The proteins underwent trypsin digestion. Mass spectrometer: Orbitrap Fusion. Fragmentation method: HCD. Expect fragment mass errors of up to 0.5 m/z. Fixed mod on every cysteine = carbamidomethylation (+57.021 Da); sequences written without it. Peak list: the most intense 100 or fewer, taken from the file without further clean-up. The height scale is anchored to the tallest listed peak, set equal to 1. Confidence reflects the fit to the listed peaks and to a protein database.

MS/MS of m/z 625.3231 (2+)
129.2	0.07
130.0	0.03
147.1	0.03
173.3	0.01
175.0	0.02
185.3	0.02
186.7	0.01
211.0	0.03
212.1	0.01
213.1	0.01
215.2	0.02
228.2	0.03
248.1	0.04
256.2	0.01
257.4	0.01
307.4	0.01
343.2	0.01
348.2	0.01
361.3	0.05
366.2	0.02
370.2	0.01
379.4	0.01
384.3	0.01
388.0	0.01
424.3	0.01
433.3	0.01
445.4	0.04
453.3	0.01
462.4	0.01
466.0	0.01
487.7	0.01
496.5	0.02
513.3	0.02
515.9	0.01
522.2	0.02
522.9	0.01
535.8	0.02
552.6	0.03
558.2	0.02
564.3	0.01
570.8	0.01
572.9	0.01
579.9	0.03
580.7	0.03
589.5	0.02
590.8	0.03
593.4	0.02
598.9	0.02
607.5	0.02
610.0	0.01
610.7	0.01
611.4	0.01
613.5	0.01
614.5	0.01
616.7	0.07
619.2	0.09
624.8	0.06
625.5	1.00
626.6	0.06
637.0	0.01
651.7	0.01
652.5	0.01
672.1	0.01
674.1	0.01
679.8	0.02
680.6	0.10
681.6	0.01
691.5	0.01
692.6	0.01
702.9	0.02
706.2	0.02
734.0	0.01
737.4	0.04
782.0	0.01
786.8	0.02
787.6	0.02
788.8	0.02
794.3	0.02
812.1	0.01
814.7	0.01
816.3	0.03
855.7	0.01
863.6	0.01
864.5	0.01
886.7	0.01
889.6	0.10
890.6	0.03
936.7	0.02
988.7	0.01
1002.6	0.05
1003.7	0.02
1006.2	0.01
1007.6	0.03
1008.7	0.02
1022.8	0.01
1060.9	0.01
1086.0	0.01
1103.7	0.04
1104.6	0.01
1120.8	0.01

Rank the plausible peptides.
- ARVWTCDLTK (confident, 99%)

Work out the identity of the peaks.
147.1 [y1]; 248.1 [y2]; 361.3 [y3]; 737.4 [y6]; 228.2 [b2]; 513.3 [b4]; 889.6 [b7]; 445.4 [b7^2]; 1002.6 [b8]; 1103.7 [b9]; 129.2 [y1-18]; 496.5 [b4-17]; 616.7 [precursor-18^2]; 890.6 [b7+i]; 1003.7 [b8+i]; 1104.6 [b9+i]

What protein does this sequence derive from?
Arginine biosynthesis bifunctional protein ArgJ (argJ, A0AAX3WFL6), residues 394 to 403.